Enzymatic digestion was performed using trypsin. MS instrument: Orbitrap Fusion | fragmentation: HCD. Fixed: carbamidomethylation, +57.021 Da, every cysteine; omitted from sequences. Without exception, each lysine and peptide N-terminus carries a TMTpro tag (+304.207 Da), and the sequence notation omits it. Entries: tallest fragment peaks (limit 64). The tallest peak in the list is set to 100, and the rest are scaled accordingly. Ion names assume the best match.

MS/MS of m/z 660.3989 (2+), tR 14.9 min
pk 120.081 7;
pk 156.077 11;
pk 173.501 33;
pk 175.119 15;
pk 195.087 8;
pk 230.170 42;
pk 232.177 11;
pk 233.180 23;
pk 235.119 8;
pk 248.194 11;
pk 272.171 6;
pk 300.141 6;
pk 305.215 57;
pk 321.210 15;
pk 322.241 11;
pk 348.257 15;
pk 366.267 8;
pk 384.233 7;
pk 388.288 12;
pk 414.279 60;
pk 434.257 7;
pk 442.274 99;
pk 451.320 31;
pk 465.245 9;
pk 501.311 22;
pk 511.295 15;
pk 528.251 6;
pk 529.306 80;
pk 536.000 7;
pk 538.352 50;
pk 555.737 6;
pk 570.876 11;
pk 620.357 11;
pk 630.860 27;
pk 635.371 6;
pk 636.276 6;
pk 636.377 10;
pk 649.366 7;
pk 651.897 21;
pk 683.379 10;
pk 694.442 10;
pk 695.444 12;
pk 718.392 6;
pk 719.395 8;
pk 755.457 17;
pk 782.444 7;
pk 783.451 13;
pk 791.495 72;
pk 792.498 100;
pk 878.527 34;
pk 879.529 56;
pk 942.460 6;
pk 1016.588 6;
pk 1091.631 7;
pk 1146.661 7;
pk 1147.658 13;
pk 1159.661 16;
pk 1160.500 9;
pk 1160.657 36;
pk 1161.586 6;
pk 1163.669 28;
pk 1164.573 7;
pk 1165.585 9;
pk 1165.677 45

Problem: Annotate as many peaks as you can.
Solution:
- 451.320: y1
- 538.352: y2
- 694.442: y4
- 791.495: y5
- 878.527: y6
- 442.274: b1
- 529.306: b2
- 683.379: b4
- 782.444: b5
- 511.295: b2-H2O
- 414.279: a1
- 501.311: a2
- 305.215: whole tag

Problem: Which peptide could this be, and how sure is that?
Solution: HSPGVSK 0.99

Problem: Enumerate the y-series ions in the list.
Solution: y1, y2, y4, y5 and y6.

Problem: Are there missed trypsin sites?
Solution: It has none.